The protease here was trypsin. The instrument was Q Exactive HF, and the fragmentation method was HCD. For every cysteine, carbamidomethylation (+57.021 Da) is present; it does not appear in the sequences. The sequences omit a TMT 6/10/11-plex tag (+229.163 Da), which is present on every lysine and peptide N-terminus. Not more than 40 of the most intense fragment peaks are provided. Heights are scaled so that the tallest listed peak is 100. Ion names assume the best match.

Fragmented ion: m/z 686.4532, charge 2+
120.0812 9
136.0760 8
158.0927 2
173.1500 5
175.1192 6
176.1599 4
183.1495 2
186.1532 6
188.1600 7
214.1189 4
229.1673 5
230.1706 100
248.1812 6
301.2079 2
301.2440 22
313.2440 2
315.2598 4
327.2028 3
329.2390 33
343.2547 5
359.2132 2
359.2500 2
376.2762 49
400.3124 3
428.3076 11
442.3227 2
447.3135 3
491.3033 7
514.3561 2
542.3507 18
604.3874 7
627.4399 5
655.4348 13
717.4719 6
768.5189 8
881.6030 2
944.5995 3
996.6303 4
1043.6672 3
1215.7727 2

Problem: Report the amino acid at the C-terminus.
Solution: The residue is lysine (K).

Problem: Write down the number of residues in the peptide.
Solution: 8 amino acid residues.

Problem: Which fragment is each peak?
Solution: 214.1189 [internal-VN], 230.1706 [whole tag], 301.2440 [a(1)], 327.2028 [internal-VNL], 329.2390 [b(1)], 359.2500 [y(1)-NH3], 376.2762 [y(1)], 400.3124 [a(2)], 428.3076 [b(2)], 491.3033 [y(2)], 514.3561 [a(3)], 542.3507 [b(3)], 604.3874 [y(3)], 627.4399 [a(4)], 655.4348 [b(4)], 717.4719 [y(4)], 768.5189 [b(5)], 881.6030 [b(6)], 944.5995 [y(6)], 996.6303 [b(7)], 1043.6672 [y(7)]

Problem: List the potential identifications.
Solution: VVNLLLDK
Confidence: 99%

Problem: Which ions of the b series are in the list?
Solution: b1, b2, b3, b4, b5, b6 and b7.